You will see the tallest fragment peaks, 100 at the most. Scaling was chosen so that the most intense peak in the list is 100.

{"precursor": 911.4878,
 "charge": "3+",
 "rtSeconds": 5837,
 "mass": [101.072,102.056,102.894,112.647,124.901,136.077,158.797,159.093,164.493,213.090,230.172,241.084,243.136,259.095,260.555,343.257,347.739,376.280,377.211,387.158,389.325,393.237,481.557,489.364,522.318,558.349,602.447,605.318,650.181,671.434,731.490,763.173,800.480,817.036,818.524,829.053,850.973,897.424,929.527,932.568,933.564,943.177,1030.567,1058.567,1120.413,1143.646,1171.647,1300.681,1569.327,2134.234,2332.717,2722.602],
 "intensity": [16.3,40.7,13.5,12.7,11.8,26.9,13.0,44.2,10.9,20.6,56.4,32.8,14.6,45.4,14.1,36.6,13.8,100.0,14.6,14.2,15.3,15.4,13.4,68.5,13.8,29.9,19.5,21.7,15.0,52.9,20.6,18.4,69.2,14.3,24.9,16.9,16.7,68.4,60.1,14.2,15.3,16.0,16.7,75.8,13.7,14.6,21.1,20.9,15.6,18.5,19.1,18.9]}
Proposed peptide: (tmt)-LSQLEEELEEEQNNSELLK(tmt)
Estimated probability: 0.99
Modified residues: a TMT 6/10/11-plex tag on the N-terminus and a TMT 6/10/11-plex tag on K19
Error: +9.0 ppm
Share of listed intensity explained: 61%
Backbone bonds with an ion: 14 of 18
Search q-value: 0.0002
From protein: Myosin-14 (Myh14, Q6URW6)
Precursor neutral mass: 2731.442 Da
Order taken from the database: S2-Q3, E10-N13
Peak annotations:
101.07: Q immonium
102.06: E immonium
230.17: cleaved tag
241.08: int EE-H2O
243.14: int LE
259.10: int EE
343.26: b1
376.28: y1
489.36: y2
558.35: b3
602.45: y3
671.43: b4
731.49: y4
800.48: b5
818.52: y5
929.53: b6
932.57: y6
933.56: y6 iso1
1030.57: a7
1058.57: b7
1171.65: b8
1300.68: b9

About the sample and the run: The protease here was trypsin. Instrument: Q Exactive; fragmentation: HCD.